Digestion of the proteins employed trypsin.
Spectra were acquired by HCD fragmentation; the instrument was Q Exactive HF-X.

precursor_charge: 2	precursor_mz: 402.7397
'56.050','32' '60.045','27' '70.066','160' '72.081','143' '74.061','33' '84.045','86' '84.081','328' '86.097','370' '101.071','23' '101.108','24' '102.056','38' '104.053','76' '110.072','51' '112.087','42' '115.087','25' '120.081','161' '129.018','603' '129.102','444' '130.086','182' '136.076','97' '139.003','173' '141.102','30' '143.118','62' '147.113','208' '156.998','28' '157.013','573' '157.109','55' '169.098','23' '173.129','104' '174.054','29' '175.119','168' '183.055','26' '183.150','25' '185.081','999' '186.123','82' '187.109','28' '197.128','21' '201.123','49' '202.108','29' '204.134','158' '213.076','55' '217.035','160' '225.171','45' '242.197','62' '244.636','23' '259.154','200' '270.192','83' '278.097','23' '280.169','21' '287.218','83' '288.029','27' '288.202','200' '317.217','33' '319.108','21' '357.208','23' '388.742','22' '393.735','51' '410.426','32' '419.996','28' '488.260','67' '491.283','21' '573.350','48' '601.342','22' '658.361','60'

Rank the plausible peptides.
RLMSLGK, 90%

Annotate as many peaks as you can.
147.113 -> y1; 204.134 -> y2; 317.217 -> y3; 270.192 -> b2; 488.260 -> b4; 244.636 -> b4++; 601.342 -> b5; 658.361 -> b6; 129.102 -> y1-H2O; 130.086 -> y1-NH3; 186.123 -> y2-H2O; 187.109 -> y2-NH3; 242.197 -> a2; 573.350 -> a5; 393.735 -> precursor-H2O++; 60.045 -> imm S; 84.081 -> imm K-NH3; 86.097 -> imm L/I; 101.108 -> imm K; 104.053 -> imm M; 112.087 -> imm R-NH3

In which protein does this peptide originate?
Sarcosine dehydrogenase, mitochondrial (Sardh, Q99LB7), residues 168 to 174.

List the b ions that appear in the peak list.
b2, b4, b5 and b6.